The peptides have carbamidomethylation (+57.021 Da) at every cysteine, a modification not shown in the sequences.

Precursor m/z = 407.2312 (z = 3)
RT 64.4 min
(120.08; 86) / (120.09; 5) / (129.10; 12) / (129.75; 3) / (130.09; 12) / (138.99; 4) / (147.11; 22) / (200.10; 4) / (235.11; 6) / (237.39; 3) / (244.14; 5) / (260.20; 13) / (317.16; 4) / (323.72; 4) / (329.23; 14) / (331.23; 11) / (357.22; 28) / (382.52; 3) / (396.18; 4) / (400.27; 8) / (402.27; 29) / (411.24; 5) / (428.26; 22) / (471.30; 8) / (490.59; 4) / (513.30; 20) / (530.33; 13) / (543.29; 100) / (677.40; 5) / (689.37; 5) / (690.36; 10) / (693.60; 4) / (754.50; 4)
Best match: RSLADFQAALK 99%
Modifications: none
Formula: C54H90N16O16
Calculated monoisotopic mass: 1218.6721 Da
Error: -0.2 ppm
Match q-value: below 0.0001
From protein: 26S proteasome non-ATPase regulatory subunit 11 (LOC113499054, A0A7E5W3L0)
Taxon: Trichoplusia ni
Order not shown by the fragments: R1-S2
Annotated peaks:
m/z 120.08: F immonium
m/z 129.10: y1-H2O
m/z 130.09: y1-NH3
m/z 147.11: y1
m/z 200.10: internal QA
m/z 244.14: b2
m/z 260.20: y2
m/z 329.23: a3
m/z 331.23: y3
m/z 357.22: b3
m/z 400.27: a4
m/z 402.27: y4
m/z 411.24: b4-NH3
m/z 428.26: b4
m/z 513.30: y5-NH3
m/z 530.33: y5
m/z 543.29: b5
m/z 677.40: y6
m/z 690.36: b6

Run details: The biological material was derived from Trichoplusia ni. Sample conditions: strain: High Five cells; material: purified recombinant human UBR4/KCMF1/CALM1 complex with copurified insect proteins; extract: HisTrap affinity and size-exclusion purification. For digestion, trypsin was used. Instrument used: Orbitrap Exploris 480. Fragmentation used: HCD.